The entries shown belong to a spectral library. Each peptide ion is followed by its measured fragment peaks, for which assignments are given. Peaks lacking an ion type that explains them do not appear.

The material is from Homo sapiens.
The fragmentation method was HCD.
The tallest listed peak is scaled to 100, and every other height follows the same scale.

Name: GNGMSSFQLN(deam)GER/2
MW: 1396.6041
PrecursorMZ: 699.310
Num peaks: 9
172.073 13 b2
229.093 47 b3
361.185 63 y3
476.211 100 y4
589.300 60 y5
717.358 26 y6
864.423 26 y7
951.457 87 y8
1038.496 94 y9
Posterior probability: 0.99